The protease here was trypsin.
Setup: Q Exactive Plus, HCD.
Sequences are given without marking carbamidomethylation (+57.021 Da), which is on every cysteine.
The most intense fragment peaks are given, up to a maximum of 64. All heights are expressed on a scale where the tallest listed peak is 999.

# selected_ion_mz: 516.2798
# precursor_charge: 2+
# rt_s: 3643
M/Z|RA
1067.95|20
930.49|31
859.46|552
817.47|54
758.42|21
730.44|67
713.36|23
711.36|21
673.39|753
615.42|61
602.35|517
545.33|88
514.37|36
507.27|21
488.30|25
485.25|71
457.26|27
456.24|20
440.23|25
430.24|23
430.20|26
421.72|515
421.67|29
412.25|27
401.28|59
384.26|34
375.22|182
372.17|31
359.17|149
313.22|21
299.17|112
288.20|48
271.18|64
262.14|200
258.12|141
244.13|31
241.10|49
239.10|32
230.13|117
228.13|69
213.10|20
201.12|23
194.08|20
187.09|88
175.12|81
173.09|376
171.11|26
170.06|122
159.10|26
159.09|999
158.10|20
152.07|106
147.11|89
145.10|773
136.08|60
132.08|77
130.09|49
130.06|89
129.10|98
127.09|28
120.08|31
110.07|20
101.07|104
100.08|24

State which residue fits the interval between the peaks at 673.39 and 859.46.
A residue mass of 186.08, that of tryptophan (W), matches the observed gap of 186.07.

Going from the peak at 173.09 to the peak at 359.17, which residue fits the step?
Difference 186.08, in line with tryptophan (W) (residue mass 186.08).

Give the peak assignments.
  147.11 y1 +K
  262.14 y2 +D
  375.22 y3 +I
  488.30 y4 +I
  545.33 y5 +G
  602.35 y6 +G
  673.39 y7 +A
  859.46 y8 +W
  930.49 y9 +A
  173.09 b2 +TA
  359.17 b3 +W
  129.10 y1-H2O
  130.09 y1-NH3
  244.13 y2-H2O
  421.72 y8-NH3^2
  145.10 a2
  507.27 p-H2O^2
  171.11 internal GI
  228.13 internal GGI
  230.13 internal AW-CO
  258.12 internal AW
  299.17 internal AGGI
  372.17 internal WAGG
  159.09 immonium W

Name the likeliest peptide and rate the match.
TAWAGGIIDK
Assignment confidence: 99%

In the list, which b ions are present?
b2 and b3.

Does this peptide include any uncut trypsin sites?
No missed cleavages.

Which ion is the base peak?
m/z 159.09 = immonium W; the immonium ion of tryptophan.

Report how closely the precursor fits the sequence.
m/z calculated: 516.2796. Resulting error: +0.3 ppm.